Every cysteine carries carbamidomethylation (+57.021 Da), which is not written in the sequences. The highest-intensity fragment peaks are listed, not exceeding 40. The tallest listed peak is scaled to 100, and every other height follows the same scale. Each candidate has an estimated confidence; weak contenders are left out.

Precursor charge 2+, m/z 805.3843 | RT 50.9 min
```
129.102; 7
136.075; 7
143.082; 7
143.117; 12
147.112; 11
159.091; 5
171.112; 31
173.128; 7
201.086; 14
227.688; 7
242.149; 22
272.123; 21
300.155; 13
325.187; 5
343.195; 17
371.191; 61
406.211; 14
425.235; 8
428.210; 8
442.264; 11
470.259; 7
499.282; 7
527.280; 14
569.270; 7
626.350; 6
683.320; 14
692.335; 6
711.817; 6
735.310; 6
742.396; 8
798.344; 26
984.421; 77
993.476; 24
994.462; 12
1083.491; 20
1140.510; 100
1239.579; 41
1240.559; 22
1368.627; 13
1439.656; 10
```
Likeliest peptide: VAAEVGVWDNYCVK, 99%
PTMs: only the fixed ones; Monoisotopic mass: 1608.7606 Da; Bond coverage: 11 of 13; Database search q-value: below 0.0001; Source protein: T-complex protein 1 subunit zeta (CCT6A, P40227); Species: Homo sapiens; Observed mass: 1608.754 Da; Specificity: one end was not made by the enzyme; Stretches of unproven order: V1-A2, C12-V13
Annotated peaks:
```
129.102; 7 y1-18
136.075; 7 immonium Y
143.082; 7 int. AA
143.117; 12 a2
147.112; 11 y1
159.091; 5 immonium W
171.112; 31 b2
173.128; 7 ?
201.086; 14 int. AE
227.688; 7 ?
242.149; 22 b3
272.123; 21 int. AAE
300.155; 13 int. AEV
325.187; 5 ?
343.195; 17 a4
371.191; 61 b4
406.211; 14 y3
425.235; 8 ?
428.210; 8 ?
442.264; 11 a5
470.259; 7 b5
499.282; 7 a6
527.280; 14 b6
569.270; 7 y4
626.350; 6 b7
683.320; 14 y5
692.335; 6 ?
711.817; 6 y12-17^2+
735.310; 6 ?
742.396; 8 ?
798.344; 26 y6
984.421; 77 y7
993.476; 24 ?
994.462; 12 ?
1083.491; 20 y8
1140.510; 100 y9
1239.579; 41 y10
1240.559; 22 ?
1368.627; 13 y11
1439.656; 10 y12
```

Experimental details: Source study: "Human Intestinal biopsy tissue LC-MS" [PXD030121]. The sample analysed here came from Homo sapiens. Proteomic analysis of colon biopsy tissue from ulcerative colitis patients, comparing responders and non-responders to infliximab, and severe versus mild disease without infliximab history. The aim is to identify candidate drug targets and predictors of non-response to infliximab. Biopsy ground in liquid nitrogen, TCA/acetone precipitation, urea solubilisation, reduction/alkylation, trypsin digestion; EASY-nLC 1200 nanoflow LC, Orbitrap Exploris 480, label-free. Recorded for this sample: material: colon biopsy tissue; clinical group: severe ulcerative colitis; treatment: none (no infliximab history). Protein digestion was performed with trypsin. Spectra were recorded on Orbitrap Exploris 480 using HCD fragmentation.